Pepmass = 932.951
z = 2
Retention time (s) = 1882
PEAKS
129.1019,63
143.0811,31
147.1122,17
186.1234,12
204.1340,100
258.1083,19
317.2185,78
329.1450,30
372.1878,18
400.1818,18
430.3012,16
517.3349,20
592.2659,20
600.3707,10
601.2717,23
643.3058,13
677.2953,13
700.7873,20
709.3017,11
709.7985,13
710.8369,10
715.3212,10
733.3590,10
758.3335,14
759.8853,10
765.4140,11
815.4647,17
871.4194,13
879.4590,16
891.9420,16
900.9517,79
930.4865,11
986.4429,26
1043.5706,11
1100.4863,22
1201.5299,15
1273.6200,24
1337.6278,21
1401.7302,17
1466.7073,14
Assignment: AAEGAKDDLDNTM(ox)SLLGK
ID confidence: 0.99
Explained intensity: 89%
Matched peaks: 129.1019 y1-H2O | 143.0811 b2 | 147.1122 y1 | 186.1234 y2-H2O | 204.1340 y2 | 258.1083 int AEG | 317.2185 y3 | 329.1450 b4 | 372.1878 a5 | 400.1818 b5 | 430.3012 y4 | 517.3349 y5 | 592.2659 b12-H2O++ | 600.3707 y6-CH4SO | 601.2717 b12++ | 643.3058 b7 | 709.3017 b14-H2O++ | 709.7985 b14-NH3++ | 733.3590 y13++ | 758.3335 b8 | 759.8853 y14-H2O++ | 765.4140 y7 | 815.4647 y8-CH4SO | 871.4194 b9 | 879.4590 y8 | 900.9517 precursor-CH4SO++ | 930.4865 y9-CH4SO | 986.4429 b10 | 1043.5706 y10-CH4SO | 1100.4863 b11 | 1201.5299 b12 | 1273.6200 y12-CH4SO | 1337.6278 y12

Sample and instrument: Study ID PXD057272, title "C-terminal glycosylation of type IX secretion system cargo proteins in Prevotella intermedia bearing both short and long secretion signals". Taxonomy: Prevotella intermedia ATCC 25611 = DSM 20706. The study characterises C-terminal glycosylation and signal cleavage of type IX secretion system cargo proteins in Prevotella intermedia, which carry short or long C-terminal signal domains. Membrane and outer membrane vesicle fractions were partially deglycosylated, separated by SDS-PAGE into gel segments and analysed by LC-MS/MS; culture fluid proteins below 10 kDa were analysed to locate cleavage sites. Sample details: strain: ATCC 25611; medium: brain-heart infusion and tryptic soy broth with hemin, vitamin K and cysteine; time: 24 h growth. Protein digestion was performed with trypsin. Mass spectrometer used: Orbitrap Fusion Lumos.